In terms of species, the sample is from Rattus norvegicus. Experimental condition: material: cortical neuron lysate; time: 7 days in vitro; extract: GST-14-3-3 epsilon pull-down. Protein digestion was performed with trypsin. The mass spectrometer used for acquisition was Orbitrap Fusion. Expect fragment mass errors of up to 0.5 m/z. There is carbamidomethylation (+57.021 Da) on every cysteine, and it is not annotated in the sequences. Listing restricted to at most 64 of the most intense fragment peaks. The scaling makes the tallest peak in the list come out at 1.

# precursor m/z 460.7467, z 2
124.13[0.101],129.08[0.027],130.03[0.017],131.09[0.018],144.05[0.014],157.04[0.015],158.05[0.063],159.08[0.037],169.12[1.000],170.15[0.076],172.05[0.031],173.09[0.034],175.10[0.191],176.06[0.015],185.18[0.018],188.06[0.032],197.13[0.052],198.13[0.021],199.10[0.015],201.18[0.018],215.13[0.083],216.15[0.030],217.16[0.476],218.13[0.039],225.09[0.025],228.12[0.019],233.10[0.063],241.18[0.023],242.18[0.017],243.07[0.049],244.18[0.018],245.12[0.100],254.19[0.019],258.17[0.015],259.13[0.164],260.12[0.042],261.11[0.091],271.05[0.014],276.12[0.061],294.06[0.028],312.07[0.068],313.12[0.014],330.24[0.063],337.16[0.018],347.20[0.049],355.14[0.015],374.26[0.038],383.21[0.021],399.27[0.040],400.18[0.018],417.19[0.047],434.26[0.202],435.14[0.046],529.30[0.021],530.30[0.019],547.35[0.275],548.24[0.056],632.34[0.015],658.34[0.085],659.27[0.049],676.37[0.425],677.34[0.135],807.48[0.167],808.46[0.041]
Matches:
  LMELSATR, 99%
Modified residues: none; Elemental formula: C38H69N11O13S; Calculated monoisotopic mass: 919.4797 Da; Precursor mass error: -0.9 ppm; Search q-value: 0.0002; Order taken from the database: none
Labelled peaks:
y1	175.10
y2	276.12
y3	347.20
y4	434.26
y5	547.35
y6	676.37
y7	807.48
b2	245.12
b3	374.26
y1-NH3	158.05
y2-NH3	259.13
y4-NH3	417.19
y5-H2O	529.30
y6-H2O	658.34
a2	217.16
y4 isotope	435.14
y5 isotope	548.24
y6 isotope	677.34
y7 isotope	808.46